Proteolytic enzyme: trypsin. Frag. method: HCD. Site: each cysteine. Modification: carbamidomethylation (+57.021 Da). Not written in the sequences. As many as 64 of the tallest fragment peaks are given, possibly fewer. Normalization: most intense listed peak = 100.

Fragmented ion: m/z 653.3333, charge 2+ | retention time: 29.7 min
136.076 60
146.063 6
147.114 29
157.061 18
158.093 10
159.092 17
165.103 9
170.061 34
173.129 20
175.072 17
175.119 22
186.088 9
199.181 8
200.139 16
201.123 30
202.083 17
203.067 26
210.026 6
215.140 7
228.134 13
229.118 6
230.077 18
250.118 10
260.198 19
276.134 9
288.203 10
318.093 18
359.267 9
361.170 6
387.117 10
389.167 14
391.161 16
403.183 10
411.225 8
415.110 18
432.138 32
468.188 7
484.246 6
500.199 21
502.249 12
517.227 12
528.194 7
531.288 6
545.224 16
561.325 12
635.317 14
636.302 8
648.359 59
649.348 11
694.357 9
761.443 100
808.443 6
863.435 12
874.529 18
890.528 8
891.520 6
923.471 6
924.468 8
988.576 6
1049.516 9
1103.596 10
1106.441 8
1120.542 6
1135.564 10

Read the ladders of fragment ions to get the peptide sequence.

Precursor m/z = 653.3333, charge = 2+, neutral mass = 1304.652 Da.

Series: y; read from: C-terminus; start: water plus a proton (19.018):
y1 147.114: +128.096 = K
y2 260.198: +113.084 = L/I
y3 359.267: +99.069 = V
y5 561.325: +202.058 = a gap that fits A + M, or D + S (order open)
y6 648.359: +87.034 = S
y7 761.443: +113.084 = L/I
y8 874.529: +113.086 = L/I
y9 988.576: +114.047 = N
y10 1103.596: +115.020 = D
From the last y ion up to MH+: 202.06 = a gap that fits A + M, or D + S (order open)

b series | from N-terminus | start H+ (1.007):
b2 203.067: +202.060 = a gap that fits A + M, or D + S (order open)
b3 318.093: +115.026 = D
b4 432.138: +114.045 = N
b5 545.224: +113.086 = L/I

What the steps support is <202.060>DNLLS<202.058>VLK; they leave the rest open. L is written for L/I.

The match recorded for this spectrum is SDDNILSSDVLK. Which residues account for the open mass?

- SD: calculated 202.059, observed 202.060
- SD: calculated 202.059, observed 202.058
Total: 1304.646 Da calculated, 1304.652 Da from the precursor.

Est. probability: 0.99
Labelled peaks:
147.114  y1
175.072  a2
203.067  b2
260.198  y2
318.093  b3
359.267  y3
389.167  int. SSDV
403.183  int. LSSD
415.110  b4-NH3
432.138  b4
517.227  a5
528.194  b5-NH3
545.224  b5
561.325  y5
648.359  y6
761.443  y7
874.529  y8
988.576  y9
1103.596  y10